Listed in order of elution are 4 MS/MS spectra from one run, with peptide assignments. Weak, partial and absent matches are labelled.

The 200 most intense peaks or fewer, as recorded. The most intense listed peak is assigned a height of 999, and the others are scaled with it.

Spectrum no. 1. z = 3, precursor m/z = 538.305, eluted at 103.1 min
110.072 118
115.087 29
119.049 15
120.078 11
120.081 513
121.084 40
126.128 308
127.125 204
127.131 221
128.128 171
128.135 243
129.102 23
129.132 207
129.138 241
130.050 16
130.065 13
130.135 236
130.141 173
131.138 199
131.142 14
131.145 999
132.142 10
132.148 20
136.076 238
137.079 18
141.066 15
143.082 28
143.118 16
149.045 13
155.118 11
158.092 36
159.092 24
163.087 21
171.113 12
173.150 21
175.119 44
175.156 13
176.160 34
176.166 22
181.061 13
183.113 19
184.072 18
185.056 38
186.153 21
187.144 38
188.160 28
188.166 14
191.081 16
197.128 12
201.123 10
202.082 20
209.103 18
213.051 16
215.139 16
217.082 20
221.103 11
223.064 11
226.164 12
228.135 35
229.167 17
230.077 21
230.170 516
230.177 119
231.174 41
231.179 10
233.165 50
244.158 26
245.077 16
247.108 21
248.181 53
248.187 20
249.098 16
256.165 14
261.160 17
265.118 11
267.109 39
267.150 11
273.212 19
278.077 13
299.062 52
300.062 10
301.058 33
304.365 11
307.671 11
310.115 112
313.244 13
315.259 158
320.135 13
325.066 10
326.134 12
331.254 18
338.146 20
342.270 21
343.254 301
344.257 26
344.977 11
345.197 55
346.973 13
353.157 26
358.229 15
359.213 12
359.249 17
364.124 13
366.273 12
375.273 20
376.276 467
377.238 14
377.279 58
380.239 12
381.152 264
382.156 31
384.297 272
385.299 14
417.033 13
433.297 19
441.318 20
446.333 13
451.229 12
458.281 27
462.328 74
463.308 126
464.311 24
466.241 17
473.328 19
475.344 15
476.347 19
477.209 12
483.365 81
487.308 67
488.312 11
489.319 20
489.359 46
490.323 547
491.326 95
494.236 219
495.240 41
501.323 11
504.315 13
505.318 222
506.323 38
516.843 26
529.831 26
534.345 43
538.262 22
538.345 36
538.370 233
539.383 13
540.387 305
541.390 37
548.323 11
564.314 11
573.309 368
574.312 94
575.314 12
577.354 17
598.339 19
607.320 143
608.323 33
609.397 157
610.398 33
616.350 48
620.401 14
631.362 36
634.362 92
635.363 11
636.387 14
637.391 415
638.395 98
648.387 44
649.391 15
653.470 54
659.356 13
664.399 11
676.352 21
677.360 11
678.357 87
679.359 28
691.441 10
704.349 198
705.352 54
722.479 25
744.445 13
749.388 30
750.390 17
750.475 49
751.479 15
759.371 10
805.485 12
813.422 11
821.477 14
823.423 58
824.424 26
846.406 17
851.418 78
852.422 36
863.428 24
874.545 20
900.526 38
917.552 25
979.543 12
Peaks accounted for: immonium F 120.08 | immonium F isotope 121.08 | reporter ion 126.13 | reporter ion 127.13 | reporter ion 127.13 | reporter ion 128.13 | reporter ion 128.14 | reporter ion 129.13 | reporter ion 129.14 | reporter ion 130.14 | reporter ion 130.14 | reporter ion 131.14 | reporter ion 131.14 | reporter ion 131.15 | reporter ion isotope 132.14 | reporter ion isotope 132.15 | cleaved tag 230.17 | cleaved tag isotope 231.17 | b1 345.20 | y1-NH3 359.25 | y1 376.28 | y1 isotope 377.28 | b2 458.28 | y2 463.31 | y2 isotope 464.31 | y3 534.35 | b3 573.31 | b3 isotope 574.31 | b3 2nd isotope 575.31 | y4-NH3 631.36 | y4 648.39 | y4 isotope 649.39 | a4 676.35 | a4 isotope 677.36 | b4 704.35 | b4 isotope 705.35 | y5-NH3 744.45 | a5 823.42 | a5 isotope 824.42 | b5 851.42 | b5 isotope 852.42
Possible identities:
* [TMT6plex]-DLDMFINASK[TMT6plex] via the M+1 peak [0.90]
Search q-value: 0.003; Order taken from the database: none

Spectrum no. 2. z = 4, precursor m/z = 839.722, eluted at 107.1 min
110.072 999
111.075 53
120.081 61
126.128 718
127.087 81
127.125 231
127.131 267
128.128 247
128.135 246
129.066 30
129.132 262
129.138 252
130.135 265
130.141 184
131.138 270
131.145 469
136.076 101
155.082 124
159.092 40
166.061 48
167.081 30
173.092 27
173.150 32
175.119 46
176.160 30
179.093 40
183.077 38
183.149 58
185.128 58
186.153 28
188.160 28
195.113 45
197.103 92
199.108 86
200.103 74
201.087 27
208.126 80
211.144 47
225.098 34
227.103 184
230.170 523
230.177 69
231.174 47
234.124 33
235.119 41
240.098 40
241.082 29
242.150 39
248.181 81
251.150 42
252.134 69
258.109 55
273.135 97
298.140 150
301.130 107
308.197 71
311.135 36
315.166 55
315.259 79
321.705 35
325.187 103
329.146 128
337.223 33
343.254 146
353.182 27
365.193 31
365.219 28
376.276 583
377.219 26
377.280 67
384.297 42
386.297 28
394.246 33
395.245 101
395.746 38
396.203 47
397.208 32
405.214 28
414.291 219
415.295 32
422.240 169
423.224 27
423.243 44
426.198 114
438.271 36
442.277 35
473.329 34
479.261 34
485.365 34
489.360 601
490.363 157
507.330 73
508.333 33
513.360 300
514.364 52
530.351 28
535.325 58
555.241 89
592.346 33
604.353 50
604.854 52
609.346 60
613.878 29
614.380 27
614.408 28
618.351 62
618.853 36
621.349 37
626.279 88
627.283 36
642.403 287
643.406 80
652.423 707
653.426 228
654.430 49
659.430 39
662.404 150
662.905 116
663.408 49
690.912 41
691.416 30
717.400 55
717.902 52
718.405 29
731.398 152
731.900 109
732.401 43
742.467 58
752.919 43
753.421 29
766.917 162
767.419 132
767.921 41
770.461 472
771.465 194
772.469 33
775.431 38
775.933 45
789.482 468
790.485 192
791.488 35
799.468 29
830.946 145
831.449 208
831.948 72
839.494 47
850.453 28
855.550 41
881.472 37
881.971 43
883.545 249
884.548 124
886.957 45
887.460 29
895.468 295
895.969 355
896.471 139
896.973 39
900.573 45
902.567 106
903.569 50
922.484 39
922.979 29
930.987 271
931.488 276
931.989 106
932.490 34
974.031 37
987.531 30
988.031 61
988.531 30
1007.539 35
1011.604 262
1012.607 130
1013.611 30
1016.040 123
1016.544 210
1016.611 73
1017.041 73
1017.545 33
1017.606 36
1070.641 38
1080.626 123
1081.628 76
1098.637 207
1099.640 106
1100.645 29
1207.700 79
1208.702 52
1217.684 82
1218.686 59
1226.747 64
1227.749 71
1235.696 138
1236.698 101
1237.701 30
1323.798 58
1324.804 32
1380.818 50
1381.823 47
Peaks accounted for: immonium H 110.07 | immonium H isotope 111.08 | reporter ion 126.13 | internal GP-CO 127.09 | reporter ion 127.13 | reporter ion 127.13 | reporter ion 128.13 | reporter ion 128.14 | reporter ion 129.13 | reporter ion 129.14 | reporter ion 130.14 | reporter ion 130.14 | reporter ion 131.14 | reporter ion 131.15 | immonium Y 136.08 | internal GP 155.08 | internal EA-CO 173.09 | internal EA-H2O 183.08 | internal PL-CO 183.15 | internal AL 185.13 | internal PP 195.11 | internal SH-CO 197.10 | internal PE-CO 199.11 | internal AQ 200.10 | internal EA 201.09 | internal PL 211.14 | internal SH 225.10 | internal PE 227.10 | cleaved tag 230.17 | cleaved tag isotope 231.17 | internal HP 235.12 | internal EQ-H2O 240.10 | internal QL 242.15 | internal IH 251.15 | internal GPP 252.13 | internal EQ 258.11 | internal HY-CO 273.14 | internal PEA 298.14 | internal HY 301.13 | internal PPL 308.20 | internal EAQ-H2O 311.14 | a1 315.26 | internal PLN 325.19 | internal EAQ 329.15 | b1 343.25 | internal NIH 365.19 | internal LGPP 365.22 | y1 376.28 | y1 isotope 377.28 | a2 386.30 | y4++ 395.25 | y4++ isotope 395.75 | b2 414.29 | b2 isotope 415.30 | internal PPLN 422.24 | internal PPLN isotope 423.24 | internal PEAQ 426.20 | internal PLNI 438.27 | a3 485.37 | y2 489.36 | y2 isotope 490.36 | b3 513.36 | b3 isotope 514.36 | internal PPLNI 535.33 | internal PEAQE 555.24 | b9-H2O++ 609.35 | y8++ 613.88 | y8++ isotope 614.38 | a4 614.41 | b9++ 618.35 | b9++ isotope 618.85 | internal PEAQEA 626.28 | internal PEAQEA isotope 627.28 | b4 642.40 | b4 isotope 643.41 | y3 652.42 | y3 isotope 653.43 | y3 2nd isotope 654.43 | y9++ 662.40 | y9++ isotope 662.91 | y9++ 2nd isotope 663.41 | y10++ 690.91 | y10++ isotope 691.42 | b11++ 731.40 | b11++ isotope 731.90 | b11++ 2nd isotope 732.40 | a5 742.47 | b12++ 766.92 | b12++ isotope 767.42 | b12++ 2nd isotope 767.92 | b5 770.46 | b5 isotope 771.47 | b5 2nd isotope 772.47 | y4 789.48 | y4 isotope 790.49 | y4 2nd isotope 791.49 | b13++ 830.95 | b13++ isotope 831.45 | b13++ 2nd isotope 831.95 | a6 855.55 | b6 883.55 | b6 isotope 884.55 | b14-NH3++ 886.96 | b14-NH3++ isotope 887.46 | b14++ 895.47 | b14++ isotope 895.97 | b14++ 2nd isotope 896.47 | b14++ 3rd isotope 896.97 | y5 902.57 | y5 isotope 903.57 | b15++ 930.99 | b15++ isotope 931.49 | b15++ 2nd isotope 931.99 | b15++ 3rd isotope 932.49 | b16++ 987.53 | b16++ isotope 988.03 | b16++ 2nd isotope 988.53 | b7 1011.60 | b7 isotope 1012.61 | b7 2nd isotope 1013.61 | b17++ 1016.04 | b17++ isotope 1016.54 | y6 1016.61 | b17++ 2nd isotope 1017.04 | b17++ 3rd isotope 1017.55 | y6 isotope 1017.61 | a8 1070.64 | b8-H2O 1080.63 | b8-H2O isotope 1081.63 | b8 1098.64 | b8 isotope 1099.64 | b8 2nd isotope 1100.65 | a9 1207.70 | a9 isotope 1208.70 | b9-H2O 1217.68 | b9-H2O isotope 1218.69 | y8 1226.75 | y8 isotope 1227.75 | b9 1235.70 | b9 isotope 1236.70 | b9 2nd isotope 1237.70 | y9 1323.80 | y9 isotope 1324.80 | y10 1380.82 | y10 isotope 1381.82
Possible identities:
* [TMT6plex]-LAVEQLQSHPEAQEALGPPLNIHYLK[TMT6plex] via the M+2 peak [0.99]
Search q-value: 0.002; Order taken from the database: P10-E11, P19-L20

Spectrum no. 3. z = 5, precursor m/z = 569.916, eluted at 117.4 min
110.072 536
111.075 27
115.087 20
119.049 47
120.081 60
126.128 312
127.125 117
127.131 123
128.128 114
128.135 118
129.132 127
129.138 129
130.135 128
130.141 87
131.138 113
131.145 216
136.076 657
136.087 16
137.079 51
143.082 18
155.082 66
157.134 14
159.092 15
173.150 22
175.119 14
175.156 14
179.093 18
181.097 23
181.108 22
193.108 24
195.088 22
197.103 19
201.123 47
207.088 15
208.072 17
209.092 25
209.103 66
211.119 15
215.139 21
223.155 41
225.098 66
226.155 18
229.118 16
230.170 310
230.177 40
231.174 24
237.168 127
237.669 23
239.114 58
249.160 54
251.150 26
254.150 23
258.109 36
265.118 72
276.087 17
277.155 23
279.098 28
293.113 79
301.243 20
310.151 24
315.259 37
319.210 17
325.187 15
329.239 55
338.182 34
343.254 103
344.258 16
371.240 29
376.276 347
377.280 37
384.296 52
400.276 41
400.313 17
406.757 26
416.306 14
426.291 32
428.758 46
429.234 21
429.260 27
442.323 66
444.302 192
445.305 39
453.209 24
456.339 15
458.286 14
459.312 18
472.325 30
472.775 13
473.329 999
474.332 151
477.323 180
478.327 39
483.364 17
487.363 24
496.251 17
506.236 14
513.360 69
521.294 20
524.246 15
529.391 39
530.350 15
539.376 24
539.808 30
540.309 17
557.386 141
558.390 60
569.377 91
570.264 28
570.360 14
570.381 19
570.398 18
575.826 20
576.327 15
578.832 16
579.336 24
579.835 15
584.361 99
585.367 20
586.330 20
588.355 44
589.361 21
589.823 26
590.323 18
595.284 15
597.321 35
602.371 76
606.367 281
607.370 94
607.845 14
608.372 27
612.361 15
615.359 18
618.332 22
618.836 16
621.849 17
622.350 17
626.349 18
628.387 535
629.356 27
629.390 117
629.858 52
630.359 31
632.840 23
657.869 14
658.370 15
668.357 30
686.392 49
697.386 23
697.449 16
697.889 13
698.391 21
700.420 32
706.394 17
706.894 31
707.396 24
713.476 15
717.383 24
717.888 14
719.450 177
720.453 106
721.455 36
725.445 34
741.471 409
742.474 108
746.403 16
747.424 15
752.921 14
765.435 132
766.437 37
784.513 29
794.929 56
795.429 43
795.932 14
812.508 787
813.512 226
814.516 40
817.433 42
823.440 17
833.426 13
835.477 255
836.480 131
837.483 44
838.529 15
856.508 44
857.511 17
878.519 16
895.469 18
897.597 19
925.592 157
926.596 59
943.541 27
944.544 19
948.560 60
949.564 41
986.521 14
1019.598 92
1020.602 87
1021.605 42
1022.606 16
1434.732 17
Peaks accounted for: immonium H 110.07 | immonium H isotope 111.08 | reporter ion 126.13 | reporter ion 127.13 | reporter ion 127.13 | reporter ion 128.13 | reporter ion 128.14 | reporter ion 129.13 | reporter ion 129.14 | reporter ion 130.14 | reporter ion 130.14 | reporter ion 131.14 | reporter ion 131.15 | immonium Y 136.08 | immonium Y isotope 137.08 | cleaved tag 230.17 | cleaved tag isotope 231.17 | internal PGV 254.15 | internal AHT 310.15 | a1 315.26 | internal PGVA 325.19 | internal LSH 338.18 | b1 343.25 | b1 isotope 344.26 | y1 376.28 | y1 isotope 377.28 | a2 416.31 | b2-H2O 426.29 | y5++ 428.76 | y5++ isotope 429.26 | b2 444.30 | b2 isotope 445.31 | y2-H2O 459.31 | y2 477.32 | y2 isotope 478.33 | a3 529.39 | b3-H2O 539.38 | b3 557.39 | b3 isotope 558.39 | b8++ 578.83 | y3-H2O 588.36 | y3-H2O isotope 589.36 | y8++ 597.32 | y3 606.37 | y3 isotope 607.37 | y3 2nd isotope 608.37 | b9++ 629.36 | y9++ 632.84 | y10++ 668.36 | b11-H2O++ 697.39 | b11-H2O++ isotope 697.89 | b11-H2O++ 2nd isotope 698.39 | b11++ 706.39 | y4 719.45 | y4 isotope 720.45 | y4 2nd isotope 721.46 | y12++ 746.40 | y13++ 794.93 | y13++ isotope 795.43 | y13++ 2nd isotope 795.93 | b5 835.48 | b5 isotope 836.48 | b5 2nd isotope 837.48 | y5 856.51 | y5 isotope 857.51 | b15++ 895.47 | y6 943.54 | y6 isotope 944.54 | b6 948.56 | b6 isotope 949.56 | b17-H2O++ 986.52 | b7 1019.60 | b7 isotope 1020.60 | b7 2nd isotope 1021.61 | b7 3rd isotope 1022.61
Possible identities:
* [TMT6plex]-LTLYDIAHTPGVAADLSHIETK[TMT6plex] with a sodium ion in place of a proton (+21.982 Da); the site is not settled [0.90]

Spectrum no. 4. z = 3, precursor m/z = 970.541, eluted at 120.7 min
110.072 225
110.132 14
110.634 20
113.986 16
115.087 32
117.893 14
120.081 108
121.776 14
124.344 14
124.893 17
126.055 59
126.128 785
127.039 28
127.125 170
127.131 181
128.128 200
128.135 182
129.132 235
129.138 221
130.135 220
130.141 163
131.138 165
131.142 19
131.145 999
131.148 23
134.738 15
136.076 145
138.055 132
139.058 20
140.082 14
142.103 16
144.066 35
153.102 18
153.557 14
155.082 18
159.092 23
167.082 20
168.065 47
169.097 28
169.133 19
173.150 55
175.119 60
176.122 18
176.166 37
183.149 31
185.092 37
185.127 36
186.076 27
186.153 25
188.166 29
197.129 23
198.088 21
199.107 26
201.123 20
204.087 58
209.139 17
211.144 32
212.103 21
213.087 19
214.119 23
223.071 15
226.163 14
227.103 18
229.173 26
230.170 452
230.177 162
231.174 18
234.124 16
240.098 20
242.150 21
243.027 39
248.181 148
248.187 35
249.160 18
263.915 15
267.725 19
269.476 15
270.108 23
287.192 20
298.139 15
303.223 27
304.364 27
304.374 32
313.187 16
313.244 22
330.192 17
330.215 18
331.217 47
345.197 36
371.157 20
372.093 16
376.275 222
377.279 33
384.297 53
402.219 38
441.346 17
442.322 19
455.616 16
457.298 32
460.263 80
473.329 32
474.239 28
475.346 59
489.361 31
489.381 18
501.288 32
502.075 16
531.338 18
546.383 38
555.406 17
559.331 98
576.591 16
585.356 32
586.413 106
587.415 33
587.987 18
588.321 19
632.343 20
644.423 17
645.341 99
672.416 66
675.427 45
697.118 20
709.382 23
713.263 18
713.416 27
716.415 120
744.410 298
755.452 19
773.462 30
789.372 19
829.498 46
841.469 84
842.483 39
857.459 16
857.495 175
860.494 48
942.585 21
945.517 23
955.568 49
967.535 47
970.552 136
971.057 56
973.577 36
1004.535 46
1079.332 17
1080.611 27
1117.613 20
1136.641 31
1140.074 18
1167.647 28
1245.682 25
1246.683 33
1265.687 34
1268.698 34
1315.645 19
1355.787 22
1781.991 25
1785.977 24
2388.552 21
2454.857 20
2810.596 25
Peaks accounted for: immonium H 110.07 | reporter ion 126.13 | reporter ion 127.13 | reporter ion 127.13 | reporter ion 128.13 | reporter ion 128.14 | reporter ion 129.13 | reporter ion 129.14 | reporter ion 130.14 | reporter ion 130.14 | reporter ion 131.14 | reporter ion 131.14 | reporter ion 131.15 | reporter ion 131.15 | immonium Y 136.08 | cleaved tag 230.17 | cleaved tag isotope 231.17 | y1 376.28 | y1 isotope 377.28 | b2 457.30 | y2 489.36 | b3 585.36 | y3 586.41 | y3 isotope 587.42 | b4 713.42 | b5 841.47 | b6 1004.54 | b7 1117.61 | b8 1245.68 | b8 isotope 1246.68
Possible identities:
* [TMT6plex]-NLQQQYLQIN[Deamidated]QEITELHPLK[TMT6plex] [0.55]
* [TMT6plex]-NLQQQYLQINQ[Deamidated]EITELHPLK[TMT6plex] [0.20]
* something unlisted [0.25]

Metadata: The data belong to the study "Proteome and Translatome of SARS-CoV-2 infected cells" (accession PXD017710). The origin of the sample is Homo sapiens. Sample conditions: run type: fraction series; material: cells; fraction: 5. Peptides were generated by digestion with trypsin. MS/MS on Q Exactive HF, fragmentation by HCD.